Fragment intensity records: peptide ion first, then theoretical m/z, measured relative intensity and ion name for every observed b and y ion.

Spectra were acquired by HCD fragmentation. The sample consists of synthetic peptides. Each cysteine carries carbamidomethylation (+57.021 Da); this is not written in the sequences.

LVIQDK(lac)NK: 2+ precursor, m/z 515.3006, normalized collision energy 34
817.441; 100 y6 / 704.357; 52 y5 / 213.160; 51 b2 / 576.299; 45 y4 /
147.113; 18 y1 / 461.272; 15 y3 / 916.510; 15 y7 / 261.156; 12 y2 /
409.224; 6 y6 2+ / 326.244; 2 b3

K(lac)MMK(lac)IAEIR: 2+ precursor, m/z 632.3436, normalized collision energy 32
932.523; 100 y7 / 332.164; 46 b2 / 488.283; 41 y4 / 601.367; 40 y5 /
288.203; 36 y2 / 801.483; 33 y6 / 463.204; 29 b3 / 1063.564; 29 y8 /
175.119; 22 y1 / 417.246; 9 y3 / 466.765; 8 y7 2+ / 663.320; 6 b4 /
776.404; 4 b5 / 532.286; 3 y8 2+ / 545.288; 1 b8 2+ / 301.187; 1 y5 2+ /
424.224; 1 b6 2+ / 847.442; 1 b6 / 1089.568; 1 b8

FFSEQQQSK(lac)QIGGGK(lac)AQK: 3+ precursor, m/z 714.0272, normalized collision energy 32
717.389; 100 y7 / 830.473; 34 y8 / 147.113; 17 y1 / 958.532; 15 y9 /
660.367; 14 y6 / 346.208; 10 y3 / 895.394; 9 b7 / 382.176; 8 b3 /
982.427; 8 b8 / 295.144; 8 b2 / 415.740; 8 y8 2+ / 767.336; 7 b6 /
603.346; 6 y5 / 275.171; 6 y2 / 639.277; 6 b5 / 359.198; 4 y7 2+ /
511.219; 4 b4 / 479.769; 3 y9 2+ / 1245.680; 2 y11 / 1182.543; 2 b9 /
751.402; 2 y13 2+ / 546.325; 1 y4 / 1158.648; 1 y10 / 712.346; 1 b11 2+ /
330.687; 1 y6 2+ / 138.089; 1 y2 2+ / 1310.601; 1 b10

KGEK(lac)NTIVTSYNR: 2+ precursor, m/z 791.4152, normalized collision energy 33
315.166; 100 b3 / 739.373; 93 y6 / 640.305; 80 y5 / 852.457; 62 y7 /
1067.548; 53 y9 / 953.505; 52 y8 / 175.119; 46 y1 / 539.257; 28 y4 /
515.282; 24 b4 / 1453.728; 23 y12 / 843.457; 19 b7 / 730.373; 17 b6 /
186.124; 15 b2 / 289.162; 14 y2 / 1267.664; 14 y10 / 477.256; 13 y8 2+ /
452.225; 13 y3 / 629.325; 12 b5 / 704.359; 10 b12 2+ / 942.525; 8 b8

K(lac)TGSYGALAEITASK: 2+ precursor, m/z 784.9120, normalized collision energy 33
719.393; 100 y7 / 1267.653; 98 y13 / 960.536; 90 y10 / 302.171; 63 b2 /
1123.599; 46 y11 / 406.230; 43 y4 / 147.113; 41 y1 / 1368.701; 40 y14 /
519.314; 33 y5 / 648.356; 31 y6 / 832.477; 28 y8 / 234.145; 28 y2 /
903.515; 23 y9 / 1210.631; 22 y12 / 446.225; 21 b4 / 359.193; 21 b3 /
305.182; 17 y3